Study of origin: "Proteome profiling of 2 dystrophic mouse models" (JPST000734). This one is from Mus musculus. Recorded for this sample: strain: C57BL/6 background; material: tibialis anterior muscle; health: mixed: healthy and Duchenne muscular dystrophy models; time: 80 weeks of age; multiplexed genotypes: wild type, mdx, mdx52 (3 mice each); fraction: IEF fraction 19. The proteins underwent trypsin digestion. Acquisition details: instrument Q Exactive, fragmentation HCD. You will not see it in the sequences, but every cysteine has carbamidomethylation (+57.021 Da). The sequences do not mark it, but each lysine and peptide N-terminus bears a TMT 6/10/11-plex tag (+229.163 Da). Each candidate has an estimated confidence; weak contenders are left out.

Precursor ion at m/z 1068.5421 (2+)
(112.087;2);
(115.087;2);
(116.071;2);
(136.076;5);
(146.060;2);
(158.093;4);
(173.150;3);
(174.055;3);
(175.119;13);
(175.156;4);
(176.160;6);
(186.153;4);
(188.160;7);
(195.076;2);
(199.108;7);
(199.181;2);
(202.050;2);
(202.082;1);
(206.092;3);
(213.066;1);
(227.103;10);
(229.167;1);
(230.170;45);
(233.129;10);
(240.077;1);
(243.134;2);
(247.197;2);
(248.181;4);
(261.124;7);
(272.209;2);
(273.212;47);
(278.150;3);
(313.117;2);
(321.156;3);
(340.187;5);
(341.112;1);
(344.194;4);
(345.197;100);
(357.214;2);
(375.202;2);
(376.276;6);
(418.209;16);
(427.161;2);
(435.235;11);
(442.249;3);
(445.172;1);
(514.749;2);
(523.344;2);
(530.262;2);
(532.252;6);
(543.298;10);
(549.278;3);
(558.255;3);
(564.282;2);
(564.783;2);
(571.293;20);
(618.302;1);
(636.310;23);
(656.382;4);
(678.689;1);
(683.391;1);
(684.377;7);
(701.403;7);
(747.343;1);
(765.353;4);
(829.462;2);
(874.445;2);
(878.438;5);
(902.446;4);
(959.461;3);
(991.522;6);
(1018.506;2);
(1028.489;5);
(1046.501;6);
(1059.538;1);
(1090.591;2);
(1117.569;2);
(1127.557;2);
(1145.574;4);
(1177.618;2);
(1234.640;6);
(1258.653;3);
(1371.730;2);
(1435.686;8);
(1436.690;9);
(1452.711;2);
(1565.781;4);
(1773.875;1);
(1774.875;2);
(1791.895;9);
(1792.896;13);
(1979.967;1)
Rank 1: DPELW(+31.99)GSVLLESNPYR [90%]
PTMs: dioxidation on W5; Formula: C93[13C]4H147N22[15N]O31; Error: -1.9 ppm; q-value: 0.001; Observed mass: 2135.070 Da; Order taken from the database: P14-Y15
Interpreted peaks:
112.09: imm R-NH3
136.08: imm Y
158.09: y1-NH3
175.12: y1
199.11: int PE-CO
202.08: int SN
227.10: int PE
230.17: whole tag
233.13: int PY-CO
243.13: int EL
261.12: int PY
321.16: y2-NH3
340.19: int PEL
345.20: b1
357.21: int GSVL
418.21: y3-NH3
435.24: y3
442.25: b2
532.25: y4-NH3
543.30: a3
549.28: y4
558.26: int PELW(+31.99)
571.29: b3
618.30: y5-H2O
636.31: y5
656.38: a4
684.38: b4
747.34: y6-H2O
765.35: y6
874.45: a5
878.44: y7
902.45: b5
959.46: b6
991.52: y8
1018.51: a7
1028.49: b7-H2O
1046.50: b7
1059.54: prec-H2O^2
1090.59: y9
1117.57: a8
1127.56: b8-H2O
1145.57: b8
1177.62: y10
1234.64: y11
1258.65: b9
1371.73: b10
1435.69: y12-NH3
1436.69: y12-NH3 13C
1452.71: y12
1773.88: y15-H2O
1774.88: y15-NH3
1791.90: y15
1792.90: y15 13C